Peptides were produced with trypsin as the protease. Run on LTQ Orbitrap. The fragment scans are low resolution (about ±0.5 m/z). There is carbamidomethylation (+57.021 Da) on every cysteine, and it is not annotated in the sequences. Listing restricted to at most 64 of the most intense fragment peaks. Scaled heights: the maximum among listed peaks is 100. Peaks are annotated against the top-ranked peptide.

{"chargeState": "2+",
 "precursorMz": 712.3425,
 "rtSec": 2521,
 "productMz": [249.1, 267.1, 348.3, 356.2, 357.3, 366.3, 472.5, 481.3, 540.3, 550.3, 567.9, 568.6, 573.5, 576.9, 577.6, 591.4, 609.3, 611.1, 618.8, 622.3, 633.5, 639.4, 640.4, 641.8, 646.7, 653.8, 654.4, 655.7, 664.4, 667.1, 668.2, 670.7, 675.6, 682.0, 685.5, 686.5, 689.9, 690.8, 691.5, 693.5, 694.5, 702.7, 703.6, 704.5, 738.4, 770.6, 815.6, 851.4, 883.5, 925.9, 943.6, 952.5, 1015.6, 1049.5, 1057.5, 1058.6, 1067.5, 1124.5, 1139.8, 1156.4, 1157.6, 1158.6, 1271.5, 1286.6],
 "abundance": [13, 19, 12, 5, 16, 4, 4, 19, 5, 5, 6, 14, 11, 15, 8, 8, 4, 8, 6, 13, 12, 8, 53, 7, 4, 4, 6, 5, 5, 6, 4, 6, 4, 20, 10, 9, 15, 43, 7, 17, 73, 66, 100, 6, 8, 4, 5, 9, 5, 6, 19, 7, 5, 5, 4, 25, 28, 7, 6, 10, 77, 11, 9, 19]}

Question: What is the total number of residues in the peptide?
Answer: A total of 12 residues.

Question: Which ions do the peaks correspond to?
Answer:
  357.3 y3
  573.5 y5
  943.6 y8
  1058.6 y9
  1157.6 y10
  1286.6 y11
  267.1 b2
  366.3 b3
  481.3 b4
  609.3 b5
  738.4 b6
  851.4 b7
  952.5 b8
  1067.5 b9
  1124.5 b10
  1271.5 b11
  249.1 b2-H2O
  348.3 b3-H2O
  591.4 b5-H2O
  1049.5 b9-H2O
  703.6 precursor-H2O 2+
  1158.6 y10 13C

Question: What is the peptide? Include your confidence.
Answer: HEVDQELTDGFK(+6)
Match probability: 99%

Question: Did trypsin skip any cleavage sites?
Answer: No missed cleavages.